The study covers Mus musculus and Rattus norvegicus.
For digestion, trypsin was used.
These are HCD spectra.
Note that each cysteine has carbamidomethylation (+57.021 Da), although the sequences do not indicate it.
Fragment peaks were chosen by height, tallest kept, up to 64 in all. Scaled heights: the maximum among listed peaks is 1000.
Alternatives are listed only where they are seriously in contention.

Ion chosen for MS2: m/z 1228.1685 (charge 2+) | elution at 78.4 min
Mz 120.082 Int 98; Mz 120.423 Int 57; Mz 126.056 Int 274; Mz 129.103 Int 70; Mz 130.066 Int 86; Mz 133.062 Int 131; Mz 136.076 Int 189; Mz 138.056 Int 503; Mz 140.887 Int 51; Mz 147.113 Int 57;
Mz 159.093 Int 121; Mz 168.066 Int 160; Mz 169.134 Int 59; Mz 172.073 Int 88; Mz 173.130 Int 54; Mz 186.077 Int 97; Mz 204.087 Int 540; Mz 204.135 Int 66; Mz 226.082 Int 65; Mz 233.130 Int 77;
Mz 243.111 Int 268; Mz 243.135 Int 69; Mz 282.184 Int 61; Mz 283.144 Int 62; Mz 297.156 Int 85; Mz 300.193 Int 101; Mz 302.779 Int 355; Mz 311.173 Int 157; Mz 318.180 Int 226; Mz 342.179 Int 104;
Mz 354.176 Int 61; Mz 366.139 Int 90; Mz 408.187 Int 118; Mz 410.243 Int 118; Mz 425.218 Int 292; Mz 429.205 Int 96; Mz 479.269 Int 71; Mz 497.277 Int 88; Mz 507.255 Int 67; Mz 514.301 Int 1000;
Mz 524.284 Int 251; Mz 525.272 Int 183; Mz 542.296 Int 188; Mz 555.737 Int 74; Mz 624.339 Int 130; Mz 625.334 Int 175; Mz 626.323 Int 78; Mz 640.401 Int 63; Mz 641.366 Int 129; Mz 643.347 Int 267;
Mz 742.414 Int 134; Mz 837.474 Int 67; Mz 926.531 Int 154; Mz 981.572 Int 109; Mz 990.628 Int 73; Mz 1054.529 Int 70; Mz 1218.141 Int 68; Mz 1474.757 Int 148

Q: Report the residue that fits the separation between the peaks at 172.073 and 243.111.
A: Observed difference: 71.038. Matching residue: alanine (A). Residue mass: 71.037.

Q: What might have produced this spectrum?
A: NGAVSLVINLGSGAFEALVEPVNGK, 99%

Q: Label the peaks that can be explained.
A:
  514.30 y5
  243.11 b3
  643.35 y6
  524.28 b6-H2O
  318.18 y3
  542.30 b6
  525.27 b6-NH3
  625.33 y6-H2O
  311.17 internal PVN
  926.53 y9
  1474.76 y15
  742.41 y7
  624.34 b7-NH3
  641.37 b7
  981.57 b10
  342.18 b4
  300.19 internal VSL
  120.08 immonium F
  429.21 b5
  497.28 y5-NH3
  172.07 b2
  626.32 y6-NH3
  129.10 y1-H2O
  837.47 y8-H2O
  204.14 y2
  226.08 b3-NH3
  282.18 internal VSL-H2O
  147.11 y1